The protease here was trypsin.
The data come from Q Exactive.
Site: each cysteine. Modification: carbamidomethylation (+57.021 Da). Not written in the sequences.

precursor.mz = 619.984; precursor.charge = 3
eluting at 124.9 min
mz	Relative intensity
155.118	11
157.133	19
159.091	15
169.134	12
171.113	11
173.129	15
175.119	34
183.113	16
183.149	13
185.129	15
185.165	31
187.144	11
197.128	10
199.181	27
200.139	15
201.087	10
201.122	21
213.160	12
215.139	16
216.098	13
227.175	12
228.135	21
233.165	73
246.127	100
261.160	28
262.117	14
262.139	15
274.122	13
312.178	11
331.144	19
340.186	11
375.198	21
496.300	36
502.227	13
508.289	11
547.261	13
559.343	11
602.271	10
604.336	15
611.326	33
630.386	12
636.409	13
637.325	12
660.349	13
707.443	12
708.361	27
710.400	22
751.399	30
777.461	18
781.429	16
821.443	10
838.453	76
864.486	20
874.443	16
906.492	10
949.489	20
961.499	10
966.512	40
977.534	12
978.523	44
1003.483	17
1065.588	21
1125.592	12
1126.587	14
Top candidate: CIGFDTVVQGAVDAIHR [0.99]
Molecular formula: C80H128N24O25S | Calculated monoisotopic mass: 1856.9203 Da | Intensity explained: 36% | Bond coverage: 11 of 16 | Precursor neutral mass: 1856.930 Da
Identified fragments: y1 (175.12); y2 (312.18); y4 (496.30); y5 (611.33); y6 (710.40); y7 (781.43); y8 (838.45); y9 (966.51); y10 (1065.59); b2 (274.12); b3 (331.14); y9-NH3 (949.49); a2 (246.13); int(GAV) (228.14)